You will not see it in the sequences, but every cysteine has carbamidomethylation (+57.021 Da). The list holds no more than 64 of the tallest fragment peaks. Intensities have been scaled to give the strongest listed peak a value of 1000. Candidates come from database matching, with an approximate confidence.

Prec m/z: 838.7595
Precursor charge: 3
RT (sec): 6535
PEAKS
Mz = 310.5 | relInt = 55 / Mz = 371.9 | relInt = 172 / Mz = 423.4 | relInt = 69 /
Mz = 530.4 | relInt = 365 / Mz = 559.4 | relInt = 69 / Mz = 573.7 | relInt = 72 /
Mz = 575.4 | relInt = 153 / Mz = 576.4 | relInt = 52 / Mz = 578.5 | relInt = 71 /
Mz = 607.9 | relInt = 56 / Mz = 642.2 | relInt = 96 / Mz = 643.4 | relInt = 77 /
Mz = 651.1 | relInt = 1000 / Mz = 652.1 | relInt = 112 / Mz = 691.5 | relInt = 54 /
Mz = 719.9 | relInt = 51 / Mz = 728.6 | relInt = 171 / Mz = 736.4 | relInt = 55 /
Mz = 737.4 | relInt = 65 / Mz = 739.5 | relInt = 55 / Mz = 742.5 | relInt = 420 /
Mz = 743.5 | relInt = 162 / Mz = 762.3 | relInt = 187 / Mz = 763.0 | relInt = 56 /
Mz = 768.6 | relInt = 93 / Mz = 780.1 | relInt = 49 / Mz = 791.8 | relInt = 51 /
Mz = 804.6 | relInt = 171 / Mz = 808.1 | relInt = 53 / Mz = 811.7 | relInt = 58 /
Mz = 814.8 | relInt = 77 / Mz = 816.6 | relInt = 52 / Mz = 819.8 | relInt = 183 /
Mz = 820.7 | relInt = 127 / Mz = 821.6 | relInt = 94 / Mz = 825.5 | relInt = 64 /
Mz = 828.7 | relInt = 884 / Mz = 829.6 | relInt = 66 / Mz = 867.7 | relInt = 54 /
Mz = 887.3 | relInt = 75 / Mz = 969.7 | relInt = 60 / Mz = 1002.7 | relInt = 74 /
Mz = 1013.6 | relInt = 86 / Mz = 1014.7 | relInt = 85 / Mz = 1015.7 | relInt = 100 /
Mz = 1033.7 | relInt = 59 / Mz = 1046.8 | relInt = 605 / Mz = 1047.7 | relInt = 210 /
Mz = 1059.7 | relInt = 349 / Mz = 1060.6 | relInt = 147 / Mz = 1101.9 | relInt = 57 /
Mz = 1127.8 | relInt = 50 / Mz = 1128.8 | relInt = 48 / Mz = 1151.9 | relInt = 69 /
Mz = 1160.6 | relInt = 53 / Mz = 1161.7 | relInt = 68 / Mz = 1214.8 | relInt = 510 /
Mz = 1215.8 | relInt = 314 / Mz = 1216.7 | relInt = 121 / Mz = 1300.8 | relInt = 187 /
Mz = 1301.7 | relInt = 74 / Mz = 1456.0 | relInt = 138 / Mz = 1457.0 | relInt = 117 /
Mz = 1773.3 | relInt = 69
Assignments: 651.1 = y13(2+); 1046.8 = y22(2+); 1214.8 = b13; 742.5 = y7; 530.4 = y10(2+); 1059.7 = y10; 1215.8 = b13 M+1; 1300.8 = y13; 371.9 = y7(2+); 728.6 = b16(2+); 804.6 = b18-H2O(2+); 743.5 = y7 M+1; 575.4 = b6-H2O; 1060.6 = y10 M+1; 1456.0 = b16; 1457.0 = b16 M+1; 887.3 = b19(2+); 1301.7 = y13 M+1; 1151.9 = y24(2+); 423.4 = b4; 1161.7 = b25-H2O(2+); 607.9 = b13(2+); 310.5 = b3; 576.4 = b6-H2O M+1
Candidate sequences:
* IVPLP[+15.9949]GPPGAEGLPGSP[+15.9949]GFP[+15.9949]GPQGDR: less likely
* IVPLPGPP[+15.9949]GAEGLPGSP[+15.9949]GFP[+15.9949]GPQGDR: less likely
Positional isomers that this scan does not fully resolve.
Observed mass: 2513.257 Da

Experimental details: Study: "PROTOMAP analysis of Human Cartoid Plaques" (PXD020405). The sample material stems from Homo sapiens. The sample: material: carotid atherosclerotic plaque tissue; clinical group: carotid atherosclerosis; method: SDS-PAGE in-gel tryptic digest, label-free LC-MS/MS; fraction: gel band 2. Digestion protease: trypsin. Ion dissociation was performed by CID. Fragment masses are of low resolution, good to about 0.5 m/z.